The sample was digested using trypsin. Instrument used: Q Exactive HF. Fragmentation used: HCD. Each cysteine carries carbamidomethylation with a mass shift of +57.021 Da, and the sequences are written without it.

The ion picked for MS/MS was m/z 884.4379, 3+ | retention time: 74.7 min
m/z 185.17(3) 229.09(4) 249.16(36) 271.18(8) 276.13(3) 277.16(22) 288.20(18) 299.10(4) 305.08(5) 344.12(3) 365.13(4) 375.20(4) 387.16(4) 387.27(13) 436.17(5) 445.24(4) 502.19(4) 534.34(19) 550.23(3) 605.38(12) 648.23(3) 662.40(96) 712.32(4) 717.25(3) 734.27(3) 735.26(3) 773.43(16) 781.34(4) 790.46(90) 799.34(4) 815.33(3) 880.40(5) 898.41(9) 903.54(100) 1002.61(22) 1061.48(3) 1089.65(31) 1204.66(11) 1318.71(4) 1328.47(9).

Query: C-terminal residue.
Arginine [R].

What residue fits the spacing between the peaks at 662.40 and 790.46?
With a residue mass of 128.06, glutamine (Q) matches the gap of 128.06.

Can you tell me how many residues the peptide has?
24 residues long.

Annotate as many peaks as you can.
288.20 -> y2 +IR, 387.27 -> y3 +V, 534.34 -> y4 +F, 605.38 -> y5 +A, 662.40 -> y6 +G, 790.46 -> y7 +Q, 903.54 -> y8 +I, 1002.61 -> y9 +V, 1089.65 -> y10 +S, 1204.66 -> y11 +D, 1318.71 -> y12 +N, 277.16 -> b2 +YL, 712.32 -> b6, 799.34 -> b7 +S, 898.41 -> b8 +V, 1061.48 -> b9 +Y, 271.18 -> y2-NH3, 773.43 -> y7-NH3, 781.34 -> b7-H2O, 880.40 -> b8-H2O, 249.16 -> a2, 229.09 -> NN internal, 276.13 -> GAF internal, 344.12 -> NND internal, 365.13 -> FGC internal, 375.20 -> GAFV internal, 387.16 -> GTNN internal, 436.17 -> FGCA internal

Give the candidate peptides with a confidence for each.
YLFGCASVYGTNNDSVIQGAFVIR (0.99)